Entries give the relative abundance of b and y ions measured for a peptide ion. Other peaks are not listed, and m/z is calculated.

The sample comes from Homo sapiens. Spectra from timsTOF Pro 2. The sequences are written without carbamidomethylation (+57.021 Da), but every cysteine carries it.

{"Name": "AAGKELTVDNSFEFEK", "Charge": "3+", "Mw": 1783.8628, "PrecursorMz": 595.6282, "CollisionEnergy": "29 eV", "mz_array": [328.198,350.171,423.224,443.237,450.709,457.241,508.222,543.775,552.266,570.325,671.372,681.830,699.335,770.441,786.367,793.391,821.902,857.420,885.468,900.410,1015.437,1086.543,1114.505,1215.553,1457.679], "intensity_array": [706,528,840,452,694,433,649,656,363,999,477,815,458,611,522,840,853,369,337,910,382,636,140,395,509], "annotation": ["b4","y5^2","y3","b9^2","y7^2","b5","y8^2","b11^2","y4","b6","b7","b13^2","y5","b8","y6","y13^2","y14^2","y15^2","b9","y7","y8","b11","y9","y10","y12"]}

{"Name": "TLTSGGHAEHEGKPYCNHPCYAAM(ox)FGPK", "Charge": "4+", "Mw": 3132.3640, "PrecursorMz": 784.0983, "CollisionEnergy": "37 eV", "mz_array": [301.187,316.187,579.260,589.265,595.291,653.313,854.400,900.428,914.884,978.931,988.937,991.459,1157.512], "intensity_array": [740,98,859,699,845,594,356,747,999,77,671,349,664], "annotation": ["y3","b3","y10^2","b12^2","y5","b13^2","b9","y8","y15^2","y16^2","b18^2","b10","y10"]}

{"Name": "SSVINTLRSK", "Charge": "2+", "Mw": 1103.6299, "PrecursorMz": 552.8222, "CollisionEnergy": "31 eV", "mz_array": [274.140,387.224,390.246,503.330,604.378,715.398,718.421,831.505,930.573,958.532], "intensity_array": [747,456,448,44,320,224,999,280,356,308], "annotation": ["b3","b4","y3","y4","y5","b7","y6","y7","y8","b9"]}

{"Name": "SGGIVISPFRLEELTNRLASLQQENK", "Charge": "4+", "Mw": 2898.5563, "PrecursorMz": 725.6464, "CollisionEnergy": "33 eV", "mz_array": [315.166,380.203,414.235,527.319,614.351,628.854,650.852,693.375,701.376,846.432,857.462,1127.631], "intensity_array": [712,586,781,798,666,52,999,735,735,138,678,379], "annotation": ["b4","y6^2","b5","b6","b7","b12^2","y11^2","b13^2","y12^2","y7","b16^2","b21^2"]}

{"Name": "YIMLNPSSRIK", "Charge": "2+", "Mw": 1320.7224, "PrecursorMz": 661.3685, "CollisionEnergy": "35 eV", "mz_array": [260.197,277.155,408.195,416.298,503.330,521.279,590.362,635.322,687.415,801.458,914.542,1045.582,1062.540,1158.666,1175.624], "intensity_array": [380,999,189,163,255,286,253,340,813,227,342,373,161,198,21], "annotation": ["y2","b2","b3","y3","y4","b4","y5","b5","y6","y7","y8","y9","b9","y10","b10"]}

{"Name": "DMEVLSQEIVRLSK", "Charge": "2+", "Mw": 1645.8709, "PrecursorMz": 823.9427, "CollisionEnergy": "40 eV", "mz_array": [376.117,475.186,503.330,588.270,715.482,803.360,844.525,932.403,972.584,1045.487,1059.616,1172.700,1271.768,1300.657,1400.811,1413.741,1500.773], "intensity_array": [999,953,906,483,351,576,483,172,668,675,562,251,172,635,516,351,681], "annotation": ["b3","b4","y4","b5","y6","b7","y7","b8","y8","b9","y9","y10","y11","b11","y12","b12","b13"]}

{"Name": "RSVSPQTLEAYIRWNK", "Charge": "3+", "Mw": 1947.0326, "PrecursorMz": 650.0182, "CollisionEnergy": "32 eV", "mz_array": [378.704,430.241,447.235,499.767,596.827,647.351,655.352,751.410,756.400,759.907,869.484,879.484,901.471,950.521,1069.564,1079.563,1192.647], "intensity_array": [693,547,737,999,737,591,510,700,518,715,401,583,759,204,328,510,284], "annotation": ["b7^2","b4","y3","b9^2","y9^2","y10^2","b6","b13^2","b7","y12^2","b8","y6","b15^2","y7","b10","y8","y9"]}

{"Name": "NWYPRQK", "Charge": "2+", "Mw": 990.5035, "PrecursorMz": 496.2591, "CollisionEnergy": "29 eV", "mz_array": [301.130,431.272,464.193,528.325,691.389,717.347,877.468], "intensity_array": [326,261,209,999,761,279,317], "annotation": ["b2","y3","b3","y4","y5","b5","y6"]}

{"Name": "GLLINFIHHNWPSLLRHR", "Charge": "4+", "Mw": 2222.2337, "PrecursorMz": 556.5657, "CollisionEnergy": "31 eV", "mz_array": [284.197,581.363,589.831,658.360,721.888,726.890,765.404,783.432,856.966,878.532,913.987], "intensity_array": [794,261,497,999,323,297,466,640,548,451,707], "annotation": ["b3","y4","y9^2","y10^2","b12^2","y11^2","b13^2","y12^2","y13^2","y7","y14^2"]}

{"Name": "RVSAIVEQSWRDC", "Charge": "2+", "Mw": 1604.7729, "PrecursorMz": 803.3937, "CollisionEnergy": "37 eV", "mz_array": [414.246,636.256,755.441,851.346,883.500,1156.611,1350.611], "intensity_array": [999,486,598,756,458,588,541], "annotation": ["b4","y4","b7","y6","b8","b10","y11"]}